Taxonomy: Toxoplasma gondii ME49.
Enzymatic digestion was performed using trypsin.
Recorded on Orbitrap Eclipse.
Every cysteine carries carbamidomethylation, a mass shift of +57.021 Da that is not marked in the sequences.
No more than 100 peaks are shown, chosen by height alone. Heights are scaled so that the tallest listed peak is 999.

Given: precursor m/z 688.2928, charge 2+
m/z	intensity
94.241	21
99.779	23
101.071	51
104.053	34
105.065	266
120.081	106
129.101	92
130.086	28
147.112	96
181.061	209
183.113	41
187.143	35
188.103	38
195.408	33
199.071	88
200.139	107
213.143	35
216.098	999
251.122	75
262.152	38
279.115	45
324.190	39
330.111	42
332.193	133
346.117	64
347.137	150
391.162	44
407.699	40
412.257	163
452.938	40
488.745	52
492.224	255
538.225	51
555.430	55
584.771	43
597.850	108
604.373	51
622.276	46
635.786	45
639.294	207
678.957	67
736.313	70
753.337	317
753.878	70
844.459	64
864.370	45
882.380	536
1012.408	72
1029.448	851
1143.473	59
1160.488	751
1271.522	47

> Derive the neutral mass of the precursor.
The value is 1374.571 Da, the product of (m/z − 1.00728) and 2.

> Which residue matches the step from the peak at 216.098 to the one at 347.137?
The interval measures 131.039 and matches methionine (M), residue mass 131.040.

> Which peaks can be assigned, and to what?
147.112,y1+ +K
332.193,y3+ +GQ
492.224,y4+ +C
639.294,y5+ +F
753.337,y6+ +N
882.380,y7+ +E
1029.448,y8+ +F
1160.488,y9+ +M
216.098,b2+ +SQ
347.137,b3+ +M
129.101,y1-H2O+
130.086,y1-NH3+
736.313,y6-NH3+
864.370,y7-H2O+
1271.522,y10-NH3+
199.071,b2-NH3+
330.111,b3-NH3+
188.103,a2+
251.122,int(MF-CO)
279.115,int(MF)
346.117,int(CGQ)
391.162,int(FEN)
101.071,immonium Q
104.053,immonium M
120.081,immonium F

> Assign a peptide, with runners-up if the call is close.
SQMFENFCGQK
How sure: secure, 99%

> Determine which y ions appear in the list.
y1, y3, y4, y5, y6, y7, y8 and y9.

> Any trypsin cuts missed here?
Zero missed sites.

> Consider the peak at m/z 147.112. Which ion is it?
m/z 147.112, ion y1+, the last residue (K), charge 1+.